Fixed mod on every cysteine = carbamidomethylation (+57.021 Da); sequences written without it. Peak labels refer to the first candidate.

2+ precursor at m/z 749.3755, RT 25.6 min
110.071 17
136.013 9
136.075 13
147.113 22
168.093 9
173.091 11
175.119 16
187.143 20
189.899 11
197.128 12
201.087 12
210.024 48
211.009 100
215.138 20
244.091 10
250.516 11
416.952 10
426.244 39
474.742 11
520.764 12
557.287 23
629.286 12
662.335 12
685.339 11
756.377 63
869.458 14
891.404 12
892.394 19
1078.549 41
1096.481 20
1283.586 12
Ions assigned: 147.113 is y1 +K; 426.244 is y4 +HAA; 557.287 is y5 +M; 685.339 is y6 +Q; 756.377 is y7 +A; 869.458 is y8 +I; 1283.586 is y12; 215.138 is b2 +LT; 629.286 is b6; 197.128 is b2-H2O; 187.143 is a2; 110.071 is imm. H
Leading candidate: LTGNDQIAQMHAAK
Certainty: 99%
Runners-up: none in contention
Theoretical neutral mass: 1496.7406 Da
Bond coverage: 7 of 13
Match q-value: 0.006
Precursor neutral mass: 1496.736 Da
Stretches of unproven order: L1-T2, G3-Q6, H11-A13

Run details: Proteolysis: trypsin. Spectra from Q Exactive.